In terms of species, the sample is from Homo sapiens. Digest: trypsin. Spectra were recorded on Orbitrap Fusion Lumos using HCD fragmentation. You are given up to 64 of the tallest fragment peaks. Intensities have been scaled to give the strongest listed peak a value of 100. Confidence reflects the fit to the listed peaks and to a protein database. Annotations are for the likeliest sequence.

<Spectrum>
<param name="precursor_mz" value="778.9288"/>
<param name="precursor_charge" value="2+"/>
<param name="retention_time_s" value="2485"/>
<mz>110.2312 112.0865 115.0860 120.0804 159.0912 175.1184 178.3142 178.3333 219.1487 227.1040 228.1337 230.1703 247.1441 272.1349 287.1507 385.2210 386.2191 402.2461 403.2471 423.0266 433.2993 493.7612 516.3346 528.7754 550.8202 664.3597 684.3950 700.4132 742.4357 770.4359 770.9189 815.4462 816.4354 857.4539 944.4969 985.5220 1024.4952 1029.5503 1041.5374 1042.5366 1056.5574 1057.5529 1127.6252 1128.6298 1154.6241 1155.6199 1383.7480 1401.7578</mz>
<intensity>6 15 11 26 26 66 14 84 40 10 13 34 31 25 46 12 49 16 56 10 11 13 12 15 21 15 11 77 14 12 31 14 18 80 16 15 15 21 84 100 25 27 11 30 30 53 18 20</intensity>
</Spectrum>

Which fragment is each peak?
y1	175.1184
y3	402.2461
y6	700.4132
y7	815.4462
y8	944.4969
y9	1041.5374
y10	1154.6241
b2	247.1441
b3	403.2471
b4	516.3346
b6	742.4357
b7	857.4539
b8	985.5220
b9	1056.5574
b9++	528.7754
b10	1155.6199
y2-NH3	272.1349
y3-NH3	385.2210
y9-NH3	1024.4952
b3-NH3	386.2191
a2	219.1487
a10	1127.6252
int. PE	227.1040
int. IN	228.1337
imm(R-NH3)	112.0865
imm(F)	120.0804
y9 isotope	1042.5366
b9 isotope	1057.5529

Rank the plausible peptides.
VFRLPEDQAVINR
Confidence: near certain

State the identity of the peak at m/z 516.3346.
The ion b4 gives the peak at m/z 516.3346; it corresponds to the first 4 residues (VFRL), charge 1+.

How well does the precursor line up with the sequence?
Calc. m/z 778.9308, error -2.6 ppm.

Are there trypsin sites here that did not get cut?
The number of missed sites is 1: after R3.